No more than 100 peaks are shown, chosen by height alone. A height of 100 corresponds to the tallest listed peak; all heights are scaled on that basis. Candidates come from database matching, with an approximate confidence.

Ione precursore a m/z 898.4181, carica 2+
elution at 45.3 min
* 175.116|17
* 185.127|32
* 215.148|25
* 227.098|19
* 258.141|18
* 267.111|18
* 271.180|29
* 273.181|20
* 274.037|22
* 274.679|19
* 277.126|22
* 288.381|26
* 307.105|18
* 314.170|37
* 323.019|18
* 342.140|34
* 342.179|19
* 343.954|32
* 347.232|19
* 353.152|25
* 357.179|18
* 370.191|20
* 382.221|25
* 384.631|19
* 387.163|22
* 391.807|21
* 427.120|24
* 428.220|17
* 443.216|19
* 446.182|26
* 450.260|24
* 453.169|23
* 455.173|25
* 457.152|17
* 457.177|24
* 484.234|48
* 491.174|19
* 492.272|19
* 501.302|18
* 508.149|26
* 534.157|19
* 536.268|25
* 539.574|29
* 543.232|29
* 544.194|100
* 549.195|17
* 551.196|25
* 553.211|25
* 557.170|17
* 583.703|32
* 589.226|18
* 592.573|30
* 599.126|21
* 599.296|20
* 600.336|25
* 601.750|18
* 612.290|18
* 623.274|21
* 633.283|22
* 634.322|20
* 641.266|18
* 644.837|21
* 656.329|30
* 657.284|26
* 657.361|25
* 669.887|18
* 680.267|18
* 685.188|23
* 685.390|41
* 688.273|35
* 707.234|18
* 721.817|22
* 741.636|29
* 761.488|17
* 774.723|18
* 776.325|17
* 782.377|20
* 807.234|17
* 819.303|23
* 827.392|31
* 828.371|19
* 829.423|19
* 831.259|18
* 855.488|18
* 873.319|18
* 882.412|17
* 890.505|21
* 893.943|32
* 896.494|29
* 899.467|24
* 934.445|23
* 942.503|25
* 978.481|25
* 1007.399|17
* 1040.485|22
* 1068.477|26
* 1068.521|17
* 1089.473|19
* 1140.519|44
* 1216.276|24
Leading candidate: LPATSGEPESAVISN(+0.98)GEH (0.70)
Neutral mass: 1794.822 Da
What each peak is: 267.111 y2-H2O | 342.140 y3 | 457.177 y4 | 544.194 y5 | 656.329 b7 | 657.284 y6 | 827.392 y8 | 882.412 b9 | 1040.485 b11 | 1140.519 y11

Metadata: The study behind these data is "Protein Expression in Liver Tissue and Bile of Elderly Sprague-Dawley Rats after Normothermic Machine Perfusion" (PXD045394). The origin of the sample is Rattus norvegicus. Conditions of this sample: strain: Sprague-Dawley; material: liver tissue. Protease used: trypsin. Spectrometer: impact II.